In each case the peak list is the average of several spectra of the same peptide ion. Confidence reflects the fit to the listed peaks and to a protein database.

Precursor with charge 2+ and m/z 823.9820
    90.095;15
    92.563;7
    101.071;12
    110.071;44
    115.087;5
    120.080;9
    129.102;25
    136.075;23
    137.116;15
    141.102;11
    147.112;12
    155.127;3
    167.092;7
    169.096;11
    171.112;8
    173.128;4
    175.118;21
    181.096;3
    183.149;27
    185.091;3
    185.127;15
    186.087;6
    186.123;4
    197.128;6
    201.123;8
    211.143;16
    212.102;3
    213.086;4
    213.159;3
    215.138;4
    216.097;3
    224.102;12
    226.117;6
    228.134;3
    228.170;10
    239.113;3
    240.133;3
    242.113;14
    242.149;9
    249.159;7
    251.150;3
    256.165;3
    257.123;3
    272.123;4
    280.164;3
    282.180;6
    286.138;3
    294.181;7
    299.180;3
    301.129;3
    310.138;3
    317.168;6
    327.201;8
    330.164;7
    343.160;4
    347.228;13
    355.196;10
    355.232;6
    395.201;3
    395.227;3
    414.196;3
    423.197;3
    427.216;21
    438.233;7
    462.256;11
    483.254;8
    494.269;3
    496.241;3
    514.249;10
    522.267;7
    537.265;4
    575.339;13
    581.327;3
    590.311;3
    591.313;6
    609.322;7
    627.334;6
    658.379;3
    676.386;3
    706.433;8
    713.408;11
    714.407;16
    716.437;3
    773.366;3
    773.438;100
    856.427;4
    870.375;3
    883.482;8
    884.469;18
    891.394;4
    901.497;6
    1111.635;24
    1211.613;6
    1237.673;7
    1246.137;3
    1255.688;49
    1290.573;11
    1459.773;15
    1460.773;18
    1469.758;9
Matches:
* IAAK[Label:13C(6)15N(2)]GSPIQPTLDSLK | very high
Modified residues: a heavy SILAC label on K4 | Calculated monoisotopic mass: 1645.9494 Da | Share of listed intensity explained: 43% | Bond coverage: 11 of 15 | From protein: Lysine/arginine/ornithine-binding periplasmic protein (argT, P09551) | Residues: 117-132
Peak labels: 147.112 (y1) | 347.228 (y3) | 462.256 (y4) | 575.339 (y5) | 676.386 (y6) | 773.438 (y7) | 901.497 (y8) | 1111.635 (y10) | 1255.688 (y12) | 185.127 (b2) | 256.165 (b3) | 129.102 (y1-H2O) | 658.379 (y6-H2O) | 883.482 (y8-H2O) | 884.469 (y8-NH3) | 1237.673 (y12-H2O) | 228.170 (a3) | 224.102 (GSP-H2O internal) | 242.113 (GSP internal) | 330.164 (TLD internal) | 355.196 (GSPI internal) | 427.216 (PTLD internal) | 514.249 (PTLDS internal) | 627.334 (PTLDSL internal) | 101.071 (immonium Q)

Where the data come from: The sample material stems from Escherichia coli. Spectra were acquired by HCD fragmentation.